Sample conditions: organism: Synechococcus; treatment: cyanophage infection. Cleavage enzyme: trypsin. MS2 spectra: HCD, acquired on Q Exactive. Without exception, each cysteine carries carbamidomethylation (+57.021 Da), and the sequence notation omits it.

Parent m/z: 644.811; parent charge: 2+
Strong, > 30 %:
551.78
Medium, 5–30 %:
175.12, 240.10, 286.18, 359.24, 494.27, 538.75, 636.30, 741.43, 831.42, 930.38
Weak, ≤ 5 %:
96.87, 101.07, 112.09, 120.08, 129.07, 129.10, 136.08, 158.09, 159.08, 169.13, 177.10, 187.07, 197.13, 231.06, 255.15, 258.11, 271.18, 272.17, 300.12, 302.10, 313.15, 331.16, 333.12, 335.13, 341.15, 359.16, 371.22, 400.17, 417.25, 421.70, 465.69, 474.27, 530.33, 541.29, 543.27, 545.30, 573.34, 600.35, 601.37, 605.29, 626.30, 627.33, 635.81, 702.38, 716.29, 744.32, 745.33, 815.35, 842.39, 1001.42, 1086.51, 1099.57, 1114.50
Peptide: ADDREEVDALR (0.99)
PTMs: none
Monoisotopic mass: 1287.6055 Da
Backbone bonds with an ion: 9 of 10
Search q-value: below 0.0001
Observed mass: 1287.607 Da
Fragment annotation: imm(R-NH3) (112.09); y(1)-NH3 (158.09); a(2) (159.08); y(1) (175.12); b(2) (187.07); int(DD) (231.06); y(2)-NH3 (271.18); b(3) (302.10); y(3) (359.24); b(8)++ (465.69); y(4) (474.27); y(8)++ (494.27); y(9)-NH3++ (543.27); y(9)++ (551.78); y(5) (573.34); precursor-H2O++ (635.81); precursor-NH3++ (636.30); y(6) (702.38); b(6) (716.29); b(7) (815.35); y(7) (831.42); b(8) (930.38); b(9) (1001.42); a(10) (1086.51); b(10) (1114.50)